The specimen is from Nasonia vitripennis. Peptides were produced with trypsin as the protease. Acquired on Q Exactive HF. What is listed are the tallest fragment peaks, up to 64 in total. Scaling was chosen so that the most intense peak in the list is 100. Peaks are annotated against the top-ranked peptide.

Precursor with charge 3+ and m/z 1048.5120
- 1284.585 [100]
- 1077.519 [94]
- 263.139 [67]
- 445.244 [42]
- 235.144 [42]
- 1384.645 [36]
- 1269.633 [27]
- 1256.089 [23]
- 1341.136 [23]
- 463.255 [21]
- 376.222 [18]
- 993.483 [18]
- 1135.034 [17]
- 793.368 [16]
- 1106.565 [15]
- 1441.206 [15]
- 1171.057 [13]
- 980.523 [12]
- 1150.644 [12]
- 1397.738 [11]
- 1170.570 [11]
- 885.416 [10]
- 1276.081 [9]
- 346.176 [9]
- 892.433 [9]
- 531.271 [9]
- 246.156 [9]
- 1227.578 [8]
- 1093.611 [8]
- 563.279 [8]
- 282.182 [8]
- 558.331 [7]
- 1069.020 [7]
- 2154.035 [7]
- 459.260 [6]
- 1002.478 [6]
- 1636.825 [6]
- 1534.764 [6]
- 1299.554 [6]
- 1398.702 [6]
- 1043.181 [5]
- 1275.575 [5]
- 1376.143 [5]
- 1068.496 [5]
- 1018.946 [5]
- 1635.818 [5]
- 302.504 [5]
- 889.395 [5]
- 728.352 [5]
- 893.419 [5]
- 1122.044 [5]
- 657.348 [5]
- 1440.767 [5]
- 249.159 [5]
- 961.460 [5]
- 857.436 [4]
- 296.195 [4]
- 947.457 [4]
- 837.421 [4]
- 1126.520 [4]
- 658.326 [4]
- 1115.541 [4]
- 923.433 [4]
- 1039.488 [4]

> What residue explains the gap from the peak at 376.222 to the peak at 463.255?
The interval measures 87.033 and matches serine (S), residue mass 87.032.

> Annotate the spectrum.
246.156: y2 +AR; 563.279: y5 +TSE; 793.368: y7 +TE; 892.433: y8 +V; 993.483: y9 +T; 1106.565: y10 +L; 1269.633: y11 +Y; 1397.738: y12 +K; 1534.764: y13 +H; 1635.818: y14 +T; 947.457: y16 2+ +EE; 2154.035: y18 +PY; 1077.519: y18 2+; 1135.034: y19 2+ +D; 1227.578: y21 2+ +NA; 1256.089: y22 2+ +G; 1284.585: y23 2+ +G; 1341.136: y24 2+ +I; 1384.645: y25 2+ +S; 923.433: y25 3+; 1441.206: y26 2+ +L; 263.139: b2 +VY; 376.222: b3 +L; 463.255: b4 +S; 1069.020: y18-NH3 2+; 1126.520: y19-NH3 2+; 1275.575: y23-H2O 2+; 1276.081: y23-NH3 2+; 445.244: b4-H2O; 558.331: b5-H2O; 1376.143: b25-H2O 2+; 235.144: a2; 1636.825: y14 isotope

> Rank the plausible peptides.
VYLSIGGNADPYEETHKYLTVTETSEAR 99%